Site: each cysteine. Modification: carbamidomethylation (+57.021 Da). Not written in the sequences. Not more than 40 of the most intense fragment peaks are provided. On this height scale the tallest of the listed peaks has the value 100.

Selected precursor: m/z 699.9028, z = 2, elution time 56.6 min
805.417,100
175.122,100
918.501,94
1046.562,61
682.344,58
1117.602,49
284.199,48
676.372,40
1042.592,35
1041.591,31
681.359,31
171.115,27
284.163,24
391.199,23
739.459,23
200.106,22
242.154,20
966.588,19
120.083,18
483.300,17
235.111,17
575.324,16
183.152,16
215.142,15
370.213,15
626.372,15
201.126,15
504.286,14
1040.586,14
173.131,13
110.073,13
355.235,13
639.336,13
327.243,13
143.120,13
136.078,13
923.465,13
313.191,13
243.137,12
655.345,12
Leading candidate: STLMNILTGLHAK (high, 90%)
PTMs: none
Precursor error: +15.0 ppm
Matched intensity: 10%
Backbone bonds with an ion: 3 of 12
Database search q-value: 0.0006
Measured neutral mass: 1397.791 Da
Assigned peaks:
805.417,100 = ?
175.122,100 = ?
918.501,94 = ?
1046.562,61 = ?
682.344,58 = ?
1117.602,49 = ?
284.199,48 = ?
676.372,40 = ?
1042.592,35 = ?
1041.591,31 = ?
681.359,31 = ?
171.115,27 = ?
284.163,24 = b3-H2O
391.199,23 = ?
739.459,23 = y7
200.106,22 = ?
242.154,20 = ?
966.588,19 = y9
120.083,18 = ?
483.300,17 = ?
235.111,17 = ?
575.324,16 = ?
183.152,16 = ?
215.142,15 = ?
370.213,15 = ?
626.372,15 = y6
201.126,15 = y2-NH3
504.286,14 = ?
1040.586,14 = ?
173.131,13 = ?
110.073,13 = H immonium
355.235,13 = ?
639.336,13 = ?
327.243,13 = ?
143.120,13 = ?
136.078,13 = ?
923.465,13 = ?
313.191,13 = ?
243.137,12 = ?
655.345,12 = ?

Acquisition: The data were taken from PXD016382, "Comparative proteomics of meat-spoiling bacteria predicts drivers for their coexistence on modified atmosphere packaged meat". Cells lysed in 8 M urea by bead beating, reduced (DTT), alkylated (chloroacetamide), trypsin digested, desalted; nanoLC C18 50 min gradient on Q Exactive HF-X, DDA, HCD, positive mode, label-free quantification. Conditions of this sample: material: bacterial cells; medium: meat simulation medium; time: exponential growth phase. Proteins were cut into peptides with trypsin. Measured on Q Exactive HF-X (HCD).